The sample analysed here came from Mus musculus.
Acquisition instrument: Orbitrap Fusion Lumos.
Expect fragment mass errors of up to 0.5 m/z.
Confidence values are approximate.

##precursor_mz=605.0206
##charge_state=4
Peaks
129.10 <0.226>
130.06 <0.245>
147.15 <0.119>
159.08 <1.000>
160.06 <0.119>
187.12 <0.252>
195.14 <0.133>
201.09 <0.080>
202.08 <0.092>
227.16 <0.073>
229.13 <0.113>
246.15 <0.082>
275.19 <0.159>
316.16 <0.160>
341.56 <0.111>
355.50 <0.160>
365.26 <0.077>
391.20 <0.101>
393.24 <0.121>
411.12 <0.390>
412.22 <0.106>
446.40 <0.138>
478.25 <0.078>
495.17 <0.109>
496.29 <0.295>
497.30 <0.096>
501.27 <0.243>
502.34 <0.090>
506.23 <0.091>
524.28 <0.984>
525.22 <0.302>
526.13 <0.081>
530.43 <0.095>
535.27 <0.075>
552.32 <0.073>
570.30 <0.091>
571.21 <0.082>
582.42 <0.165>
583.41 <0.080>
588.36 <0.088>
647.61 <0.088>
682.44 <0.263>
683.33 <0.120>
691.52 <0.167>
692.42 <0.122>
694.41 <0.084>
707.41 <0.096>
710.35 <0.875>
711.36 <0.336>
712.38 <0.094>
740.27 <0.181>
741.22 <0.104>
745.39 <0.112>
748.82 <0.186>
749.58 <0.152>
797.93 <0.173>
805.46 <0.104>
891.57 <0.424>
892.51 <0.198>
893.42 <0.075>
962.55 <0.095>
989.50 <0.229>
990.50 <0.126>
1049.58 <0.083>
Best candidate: HGTDLWIDSMNSAPSHS(ph)PEKK
How sure: favoured
Runners-up: HGTDLWIDSMNSAPS(ph)HSPEKK (outside chance)
Source protein: ADP-ribosylation factor GTPase-activating protein 2 (Arfgap2, Q99K28); Position in protein: 129-149; Organism: Mus musculus
What each peak is for the first candidate: 129.10 (y(1)-H2O+), 130.06 (y(1)-NH3+), 147.15 (y(1)+), 159.08 (imm. W), 195.14 (b(2)+), 275.19 (y(2)+), 411.12 (b(4)+), 496.29 (a(5)+), 501.27 (y(4)+), 502.34 (y(4)+ 13C), 506.23 (b(5)-H2O+), 524.28 (b(5)+), 525.22 (b(5)+ 13C), 582.42 (y(11)-H3PO4++), 691.52 (y(13)-H3PO4++), 707.41 (y(6)-H3PO4+), 710.35 (b(6)+), 711.36 (b(6)+ 13C), 740.27 (y(13)++), 748.82 (y(14)-H3PO4++), 797.93 (y(14)++ or b(15)-H2O++), 805.46 (y(6)+ or b(7)-H2O+), 891.57 (y(8)-H3PO4+), 962.55 (y(9)-H3PO4+), 989.50 (y(8)+), 990.50 (y(8)+ 13C), 1049.58 (y(10)-H3PO4+)